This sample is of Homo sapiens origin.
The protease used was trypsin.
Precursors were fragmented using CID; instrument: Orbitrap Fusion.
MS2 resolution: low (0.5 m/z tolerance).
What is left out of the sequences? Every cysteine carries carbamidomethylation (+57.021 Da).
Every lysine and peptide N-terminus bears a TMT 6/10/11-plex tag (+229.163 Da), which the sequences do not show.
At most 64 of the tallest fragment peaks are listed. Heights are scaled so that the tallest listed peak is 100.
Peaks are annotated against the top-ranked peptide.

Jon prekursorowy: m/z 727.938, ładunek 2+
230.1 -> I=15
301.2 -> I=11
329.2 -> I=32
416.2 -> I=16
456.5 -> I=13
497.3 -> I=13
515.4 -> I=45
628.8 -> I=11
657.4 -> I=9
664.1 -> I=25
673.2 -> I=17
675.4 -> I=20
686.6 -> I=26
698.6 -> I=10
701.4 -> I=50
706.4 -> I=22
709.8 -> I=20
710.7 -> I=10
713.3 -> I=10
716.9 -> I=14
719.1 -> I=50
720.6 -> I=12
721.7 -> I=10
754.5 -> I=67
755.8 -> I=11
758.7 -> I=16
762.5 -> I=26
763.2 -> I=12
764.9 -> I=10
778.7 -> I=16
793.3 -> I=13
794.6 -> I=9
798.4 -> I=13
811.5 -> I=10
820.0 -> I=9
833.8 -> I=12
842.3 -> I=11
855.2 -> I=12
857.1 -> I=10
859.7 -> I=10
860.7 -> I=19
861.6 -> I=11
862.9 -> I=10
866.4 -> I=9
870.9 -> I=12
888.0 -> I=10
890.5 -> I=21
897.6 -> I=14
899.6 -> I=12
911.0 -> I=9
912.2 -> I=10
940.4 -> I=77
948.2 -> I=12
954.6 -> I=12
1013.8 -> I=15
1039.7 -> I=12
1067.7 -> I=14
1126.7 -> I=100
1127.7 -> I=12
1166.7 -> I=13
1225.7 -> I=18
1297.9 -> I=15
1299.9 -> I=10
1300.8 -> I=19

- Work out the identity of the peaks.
    657.4 y7
  754.5 y8
  940.4 y9
  1039.7 y10
  1126.7 y11
  329.2 b1
  416.2 b2
  515.4 b3
  701.4 b4
  798.4 b5
  897.6 b6
  954.6 b7
  1067.7 b8
  1166.7 b9
  497.3 b3-H2O
  301.2 a1
  719.1 prec-H2O^2
  1127.7 y11 isotope

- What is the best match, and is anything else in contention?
  VSVWPVGLVGGR (very strong)

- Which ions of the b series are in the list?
  b1, b2, b3, b4, b5, b6, b7, b8 and b9.